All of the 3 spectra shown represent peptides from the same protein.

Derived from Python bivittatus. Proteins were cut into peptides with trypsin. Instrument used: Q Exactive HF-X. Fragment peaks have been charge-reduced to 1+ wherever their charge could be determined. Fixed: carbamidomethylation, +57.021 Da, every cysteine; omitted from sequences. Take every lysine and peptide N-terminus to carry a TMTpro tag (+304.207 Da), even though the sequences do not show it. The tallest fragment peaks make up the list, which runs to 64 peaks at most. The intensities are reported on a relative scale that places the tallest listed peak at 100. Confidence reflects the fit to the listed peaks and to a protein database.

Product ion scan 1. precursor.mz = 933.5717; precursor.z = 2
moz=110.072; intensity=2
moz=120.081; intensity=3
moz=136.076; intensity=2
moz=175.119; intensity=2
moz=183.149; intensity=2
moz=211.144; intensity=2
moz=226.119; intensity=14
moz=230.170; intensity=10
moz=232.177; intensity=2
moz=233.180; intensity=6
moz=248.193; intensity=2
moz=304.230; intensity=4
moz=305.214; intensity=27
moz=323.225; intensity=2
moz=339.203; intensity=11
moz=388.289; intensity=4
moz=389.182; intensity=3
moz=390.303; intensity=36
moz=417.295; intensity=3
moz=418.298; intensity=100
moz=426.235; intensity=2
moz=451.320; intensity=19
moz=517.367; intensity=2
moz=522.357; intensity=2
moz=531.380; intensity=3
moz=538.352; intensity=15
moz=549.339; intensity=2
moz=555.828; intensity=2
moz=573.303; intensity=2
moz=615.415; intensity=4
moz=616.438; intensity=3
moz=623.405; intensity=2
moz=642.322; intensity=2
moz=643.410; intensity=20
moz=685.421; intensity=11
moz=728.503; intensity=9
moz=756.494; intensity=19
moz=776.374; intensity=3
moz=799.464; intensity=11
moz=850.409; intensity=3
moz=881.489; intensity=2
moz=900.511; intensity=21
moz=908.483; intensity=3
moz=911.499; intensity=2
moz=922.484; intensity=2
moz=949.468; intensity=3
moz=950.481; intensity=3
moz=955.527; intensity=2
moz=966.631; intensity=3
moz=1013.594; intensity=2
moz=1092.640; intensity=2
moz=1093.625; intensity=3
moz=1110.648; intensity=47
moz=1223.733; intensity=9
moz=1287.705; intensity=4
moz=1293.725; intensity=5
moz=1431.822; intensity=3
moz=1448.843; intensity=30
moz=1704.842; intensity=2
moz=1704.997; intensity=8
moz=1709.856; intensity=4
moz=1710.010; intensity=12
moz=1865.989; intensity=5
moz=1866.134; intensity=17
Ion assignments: Imm-F 120.08, int(LP-CO) 183.15, int(LP) 211.14, int(PQ) 226.12, tag ion 305.21, int(PQL) 339.20, a1 390.30, b1 418.30, int(PITN) 426.24, y1 451.32, y2 538.35, int(PQLPI) 549.34, y7^2+ 555.83, int(PITNF) 573.30, a3 615.42, b3 643.41, y3 685.42, a4 728.50, b4 756.49, y4 799.46, y5 900.51, b6 966.63, y6 1013.59, y7-H2O 1092.64, y7-NH3 1093.63, y7 1110.65, y8 1223.73, y10-NH3 1431.82, y10 1448.84, precursor 1866.13
Leading candidate: LPQLPITNFSK
Probability: 99%

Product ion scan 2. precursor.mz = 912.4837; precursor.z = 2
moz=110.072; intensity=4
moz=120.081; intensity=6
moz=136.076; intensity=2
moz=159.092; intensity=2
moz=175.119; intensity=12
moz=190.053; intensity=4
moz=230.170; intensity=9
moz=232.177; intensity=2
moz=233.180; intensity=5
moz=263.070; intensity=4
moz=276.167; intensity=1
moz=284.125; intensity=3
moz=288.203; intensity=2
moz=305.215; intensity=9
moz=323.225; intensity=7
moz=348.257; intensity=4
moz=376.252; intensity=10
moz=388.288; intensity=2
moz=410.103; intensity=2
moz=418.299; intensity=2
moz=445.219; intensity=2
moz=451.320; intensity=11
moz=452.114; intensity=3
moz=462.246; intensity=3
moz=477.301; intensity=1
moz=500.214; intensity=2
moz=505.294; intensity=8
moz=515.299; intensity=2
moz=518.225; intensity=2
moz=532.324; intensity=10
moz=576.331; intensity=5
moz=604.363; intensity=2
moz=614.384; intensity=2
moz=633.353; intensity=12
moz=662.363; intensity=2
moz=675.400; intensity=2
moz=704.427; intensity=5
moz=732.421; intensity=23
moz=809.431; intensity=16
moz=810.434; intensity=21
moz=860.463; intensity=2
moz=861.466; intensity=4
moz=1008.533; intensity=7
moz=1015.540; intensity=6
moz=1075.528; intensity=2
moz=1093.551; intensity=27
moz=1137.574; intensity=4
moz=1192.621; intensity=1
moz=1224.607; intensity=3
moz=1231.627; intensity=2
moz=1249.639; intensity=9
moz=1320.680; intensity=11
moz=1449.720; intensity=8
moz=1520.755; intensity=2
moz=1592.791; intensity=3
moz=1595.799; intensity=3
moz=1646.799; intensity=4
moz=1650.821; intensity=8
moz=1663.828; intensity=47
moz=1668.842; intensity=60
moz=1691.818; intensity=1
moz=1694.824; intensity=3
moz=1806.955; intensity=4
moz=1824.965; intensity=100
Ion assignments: Imm-F 120.08, Imm-W 159.09, y1 175.12, y2 276.17, int(PAD) 284.13, tag ion 305.22, a1 348.26, b1 376.25, y3-NH3 445.22, y3 462.25, a2 477.30, b2 505.29, int(PADFS) 518.23, b3 576.33, b4 633.35, y5 662.36, a5 704.43, b5 732.42, y6 809.43, b8 1015.54, y9-NH3 1075.53, b10-H2O 1231.63, b10 1249.64
Leading candidate: AEAGVPADFSIWTR
Probability: 99%

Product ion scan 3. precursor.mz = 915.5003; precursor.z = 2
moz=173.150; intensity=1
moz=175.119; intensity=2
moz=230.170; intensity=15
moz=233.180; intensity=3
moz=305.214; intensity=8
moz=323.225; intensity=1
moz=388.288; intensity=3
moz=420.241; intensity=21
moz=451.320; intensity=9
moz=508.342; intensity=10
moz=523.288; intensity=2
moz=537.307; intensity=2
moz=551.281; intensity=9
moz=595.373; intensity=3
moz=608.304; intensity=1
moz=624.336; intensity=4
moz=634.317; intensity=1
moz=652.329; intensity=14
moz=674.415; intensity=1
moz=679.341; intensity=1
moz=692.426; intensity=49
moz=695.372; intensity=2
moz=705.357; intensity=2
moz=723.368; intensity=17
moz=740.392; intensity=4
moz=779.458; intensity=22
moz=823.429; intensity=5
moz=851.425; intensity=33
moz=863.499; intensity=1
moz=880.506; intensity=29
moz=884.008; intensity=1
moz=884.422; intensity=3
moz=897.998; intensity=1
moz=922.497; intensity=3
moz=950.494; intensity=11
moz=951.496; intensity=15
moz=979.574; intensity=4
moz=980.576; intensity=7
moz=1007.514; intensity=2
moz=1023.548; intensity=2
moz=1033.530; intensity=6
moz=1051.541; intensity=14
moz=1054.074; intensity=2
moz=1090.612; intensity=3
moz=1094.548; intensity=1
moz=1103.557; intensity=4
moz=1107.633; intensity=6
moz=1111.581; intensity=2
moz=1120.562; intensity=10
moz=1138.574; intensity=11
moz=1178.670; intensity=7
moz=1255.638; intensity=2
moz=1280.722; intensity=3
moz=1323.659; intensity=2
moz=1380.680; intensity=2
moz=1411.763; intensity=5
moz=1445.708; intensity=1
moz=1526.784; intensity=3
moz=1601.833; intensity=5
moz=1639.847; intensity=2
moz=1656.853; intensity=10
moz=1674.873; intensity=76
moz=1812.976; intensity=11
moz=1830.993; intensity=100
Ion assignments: tag ion 305.21, b1 420.24, y1 451.32, y2 508.34, a2 523.29, b2 551.28, y3 595.37, a3 624.34, b3-H2O 634.32, b3 652.33, y4-H2O 674.42, y4 692.43, a4 695.37, b4-H2O 705.36, b4 723.37, y5 779.46, a5 823.43, b5 851.43, y6 880.51, a6 922.50, b6 950.49, y7 979.57, a7 1023.55, b7-H2O 1033.53, b7 1051.54, y8-NH3 1090.61, y8 1107.63, b8-H2O 1120.56, b8 1138.57, y9 1178.67
Leading candidate: DMTAQVTSPSGK
Probability: 99%

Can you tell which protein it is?
Filamin-A isoform X1 (FLNA, A0A9F2N943).